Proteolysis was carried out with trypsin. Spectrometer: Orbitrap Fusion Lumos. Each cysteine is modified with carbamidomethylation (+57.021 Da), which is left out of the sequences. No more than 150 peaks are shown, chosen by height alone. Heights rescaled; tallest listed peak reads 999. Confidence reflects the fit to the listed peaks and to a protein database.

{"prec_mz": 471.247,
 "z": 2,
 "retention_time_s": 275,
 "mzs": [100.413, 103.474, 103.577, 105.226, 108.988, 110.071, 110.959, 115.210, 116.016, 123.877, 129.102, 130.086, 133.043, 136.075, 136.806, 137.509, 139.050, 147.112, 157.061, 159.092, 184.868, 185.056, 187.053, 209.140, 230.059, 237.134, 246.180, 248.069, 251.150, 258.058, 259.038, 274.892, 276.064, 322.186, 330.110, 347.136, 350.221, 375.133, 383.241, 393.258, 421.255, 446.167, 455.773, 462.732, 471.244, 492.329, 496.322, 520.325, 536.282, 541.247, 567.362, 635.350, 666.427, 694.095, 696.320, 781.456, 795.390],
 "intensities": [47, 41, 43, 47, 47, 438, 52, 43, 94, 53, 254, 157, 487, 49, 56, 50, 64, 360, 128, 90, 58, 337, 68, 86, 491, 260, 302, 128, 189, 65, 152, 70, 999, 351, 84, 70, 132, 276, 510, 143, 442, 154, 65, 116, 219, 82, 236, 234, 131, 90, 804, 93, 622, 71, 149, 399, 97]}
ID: CDVALHVK
Est. probability: 99%
Other candidates: none
Chemical formula: C40H68N12O12S; Theoretical neutral mass: 940.4800 Da
Ions assigned: imm. H 110.071, y(1)-H2O 129.102, y(1)-NH3 130.086, a(1) 133.043, y(1) 147.112, int. HV-CO 209.140, int. HV 237.134, y(2) 246.180, a(2) 248.069, int. LH 251.150, b(2)-H2O 258.058, b(2) 276.064, int. ALH 322.186, a(3) 347.136, b(3) 375.133, y(3) 383.241, int. VALH 421.255, b(4) 446.167, parent-NH3²⁺ 462.732, parent²⁺ 471.244, y(4) 496.322, b(5)-H2O 541.247, y(5) 567.362, y(6) 666.427, b(6) 696.320, y(7) 781.456, b(7) 795.390